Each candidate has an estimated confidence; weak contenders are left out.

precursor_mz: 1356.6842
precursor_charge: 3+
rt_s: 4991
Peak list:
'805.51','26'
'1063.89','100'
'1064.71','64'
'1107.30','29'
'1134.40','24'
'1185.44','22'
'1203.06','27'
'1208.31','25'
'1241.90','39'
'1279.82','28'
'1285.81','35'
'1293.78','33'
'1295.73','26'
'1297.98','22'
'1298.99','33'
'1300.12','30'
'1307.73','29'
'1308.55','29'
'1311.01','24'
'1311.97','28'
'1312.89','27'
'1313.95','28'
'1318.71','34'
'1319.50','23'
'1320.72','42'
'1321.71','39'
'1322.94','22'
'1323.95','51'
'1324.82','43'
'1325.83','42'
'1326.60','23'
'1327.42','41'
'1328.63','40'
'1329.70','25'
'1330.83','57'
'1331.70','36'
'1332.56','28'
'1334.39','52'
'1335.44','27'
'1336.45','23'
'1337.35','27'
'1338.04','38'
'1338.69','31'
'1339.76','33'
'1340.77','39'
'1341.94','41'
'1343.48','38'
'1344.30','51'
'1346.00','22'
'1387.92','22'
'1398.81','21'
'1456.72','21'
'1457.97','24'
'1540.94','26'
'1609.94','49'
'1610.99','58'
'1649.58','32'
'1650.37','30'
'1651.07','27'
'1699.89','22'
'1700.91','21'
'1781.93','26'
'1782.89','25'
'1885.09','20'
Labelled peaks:
y14: 1609.94
y14^2: 805.51
y16: 1781.93
y20^2: 1107.30
y22^2: 1185.44
y23^2: 1241.90
y29^2: 1540.94
b15: 1699.89
b13-NH3: 1456.72
y24^2 or b25-H2O^2: 1297.98
y14 13C: 1610.99
b15 13C: 1700.91
y16 13C: 1782.89
First choice: QVQEFLKDGDDVVILGVFQGVGDPGYLQYQDAANTLR
Confidence: uncertain
Competing matches: none

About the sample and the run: organism=Rattus norvegicus. The sample: material: neonatal rat cardiomyocytes, membrane protein fraction. Peptides were generated by digestion with trypsin. Mass spectrometer: Orbitrap Fusion Lumos. The fragment scans are low resolution (about ±0.5 m/z).